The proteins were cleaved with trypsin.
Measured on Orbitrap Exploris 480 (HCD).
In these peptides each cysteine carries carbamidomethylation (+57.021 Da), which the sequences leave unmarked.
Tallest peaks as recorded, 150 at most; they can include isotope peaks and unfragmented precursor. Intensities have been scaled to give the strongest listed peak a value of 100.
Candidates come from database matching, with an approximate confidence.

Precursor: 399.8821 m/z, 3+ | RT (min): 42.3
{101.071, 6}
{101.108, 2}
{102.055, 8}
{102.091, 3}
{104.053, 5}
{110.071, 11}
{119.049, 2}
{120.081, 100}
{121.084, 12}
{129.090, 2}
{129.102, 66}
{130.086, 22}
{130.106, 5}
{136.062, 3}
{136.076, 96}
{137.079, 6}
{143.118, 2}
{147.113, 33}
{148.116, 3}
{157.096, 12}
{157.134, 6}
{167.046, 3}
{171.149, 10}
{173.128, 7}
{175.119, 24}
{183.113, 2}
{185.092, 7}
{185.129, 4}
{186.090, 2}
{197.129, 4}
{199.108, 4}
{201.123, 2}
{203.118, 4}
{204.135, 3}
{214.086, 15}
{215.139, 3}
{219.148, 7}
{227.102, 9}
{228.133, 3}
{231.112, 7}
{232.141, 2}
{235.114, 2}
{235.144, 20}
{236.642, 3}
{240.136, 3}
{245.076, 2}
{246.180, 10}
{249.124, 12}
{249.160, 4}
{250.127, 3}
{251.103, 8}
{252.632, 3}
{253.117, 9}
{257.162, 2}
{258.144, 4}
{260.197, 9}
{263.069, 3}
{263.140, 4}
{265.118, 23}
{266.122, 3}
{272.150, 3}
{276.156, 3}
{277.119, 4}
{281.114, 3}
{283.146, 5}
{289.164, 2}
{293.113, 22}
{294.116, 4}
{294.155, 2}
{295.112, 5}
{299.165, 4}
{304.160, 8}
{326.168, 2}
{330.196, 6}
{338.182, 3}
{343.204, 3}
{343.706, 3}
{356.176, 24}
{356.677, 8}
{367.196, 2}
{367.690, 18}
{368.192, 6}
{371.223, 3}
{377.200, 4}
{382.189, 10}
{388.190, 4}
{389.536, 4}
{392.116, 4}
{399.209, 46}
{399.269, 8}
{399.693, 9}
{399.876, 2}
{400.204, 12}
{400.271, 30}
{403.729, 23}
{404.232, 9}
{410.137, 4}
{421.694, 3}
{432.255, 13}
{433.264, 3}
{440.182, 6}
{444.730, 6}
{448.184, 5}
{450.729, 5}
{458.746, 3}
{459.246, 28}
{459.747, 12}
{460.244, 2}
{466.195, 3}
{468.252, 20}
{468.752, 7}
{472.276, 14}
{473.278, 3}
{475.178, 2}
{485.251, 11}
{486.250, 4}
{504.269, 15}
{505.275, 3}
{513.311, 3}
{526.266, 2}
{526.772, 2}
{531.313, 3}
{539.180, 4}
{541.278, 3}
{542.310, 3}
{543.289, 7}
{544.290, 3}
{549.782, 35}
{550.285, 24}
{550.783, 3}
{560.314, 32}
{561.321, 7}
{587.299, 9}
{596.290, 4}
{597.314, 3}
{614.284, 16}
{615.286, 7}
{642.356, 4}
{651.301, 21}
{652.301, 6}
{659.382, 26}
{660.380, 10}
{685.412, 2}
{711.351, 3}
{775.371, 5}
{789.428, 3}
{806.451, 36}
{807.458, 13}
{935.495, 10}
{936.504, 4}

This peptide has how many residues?
Its length is 9 residues.

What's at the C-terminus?
The residue is arginine (R).

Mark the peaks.
y1 = 175.119; y2 = 304.160; y3 = 432.255; y4 = 560.314; y5 = 659.382; y5++ = 330.196; y6 = 806.451; y6++ = 403.729; y7 = 935.495; y7++ = 468.252; y8++ = 549.782; b2 = 263.140; y4-NH3 = 543.289; y4-NH3++ = 272.150; y5-NH3 = 642.356; y6-NH3 = 789.428; y7-H2O++ = 459.246; a2 = 235.144; internal VQ = 228.133; internal KE-H2O = 240.136; internal EF-CO = 249.124; internal QK = 257.162; internal KE = 258.144; internal YE-CO = 265.118; internal EF = 277.119; internal YE = 293.113; internal YEF = 440.182; Imm-Q = 101.071; Imm-K = 101.108; Imm-E = 102.055; Imm-F = 120.081; Imm-Y = 136.076; Imm-F iso1 = 121.084; Imm-Y iso1 = 137.079; internal EF-CO iso1 = 250.127; internal YE-CO iso1 = 266.122; internal YE iso1 = 294.116; y6++ iso1 = 404.232; y7-H2O++ iso1 = 459.747; y7-H2O++ iso2 = 460.244; y7++ iso1 = 468.752; y4-NH3 iso1 = 544.290; y8++ iso1 = 550.285; y8++ iso2 = 550.783; y4 iso1 = 561.321; y5 iso1 = 660.380; y6 iso1 = 807.458; y7 iso1 = 936.504

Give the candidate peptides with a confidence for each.
VYEFVQKER [very strong, 99%]

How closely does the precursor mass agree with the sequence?
The m/z should be 399.8803 in theory, so the error is +4.6 ppm.

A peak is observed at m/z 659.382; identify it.
The ion y5 accounts for m/z 659.382: the last 5 residues (VQKER), charge 1+.